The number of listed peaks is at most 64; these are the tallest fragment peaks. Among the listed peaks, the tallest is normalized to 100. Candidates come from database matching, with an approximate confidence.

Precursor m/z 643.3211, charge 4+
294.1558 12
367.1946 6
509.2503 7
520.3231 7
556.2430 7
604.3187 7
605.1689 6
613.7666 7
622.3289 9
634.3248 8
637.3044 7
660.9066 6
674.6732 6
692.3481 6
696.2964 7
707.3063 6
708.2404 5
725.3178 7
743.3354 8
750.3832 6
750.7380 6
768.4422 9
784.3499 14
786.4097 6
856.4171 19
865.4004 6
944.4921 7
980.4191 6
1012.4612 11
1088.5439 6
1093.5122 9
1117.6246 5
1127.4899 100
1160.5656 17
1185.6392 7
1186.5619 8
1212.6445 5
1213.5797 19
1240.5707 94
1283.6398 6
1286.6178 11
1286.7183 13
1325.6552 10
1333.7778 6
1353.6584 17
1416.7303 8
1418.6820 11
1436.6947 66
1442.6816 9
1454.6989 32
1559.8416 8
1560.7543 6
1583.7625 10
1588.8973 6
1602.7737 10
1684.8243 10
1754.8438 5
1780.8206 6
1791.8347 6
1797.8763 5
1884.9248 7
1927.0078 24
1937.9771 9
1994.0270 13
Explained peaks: 1127.4899: b(10); 1240.5707: b(11); 1436.6947: b(13)-H2O; 1454.6989: b(13); 856.4171: y(8); 1353.6584: b(12); 784.3499: b(7); 294.1558: internal GHV; 1012.4612: b(9); 1325.6552: a(12); 1583.7625: b(14)-H2O; 743.3354: y(7); 725.3178: y(7)-H2O; 750.3832: b(20)(3+); 674.6732: b(18)(3+)
Likeliest peptide: FFHSGAHIDDLITFLIGHVQSSE
Reliability: strong, 90%
Elemental formula: C118H172N30O35 | Theoretical neutral mass: 2569.2601 Da | Error: -1.9 ppm | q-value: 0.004 | Protein match: Protein CIP2A (Cip2a, Q8BWY9) | Protein positions: 135-157 | Taxon: Mus musculus | Measured neutral mass: 2569.255 Da | Termini: one end was not made by the enzyme

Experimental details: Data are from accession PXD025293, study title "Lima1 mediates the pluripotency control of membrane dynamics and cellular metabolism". The analysed material came from Mus musculus. The sample was digested using trypsin. Acquisition instrument: timsTOF Pro. Fragments with a clear isotope pattern were recalculated as singly charged ions.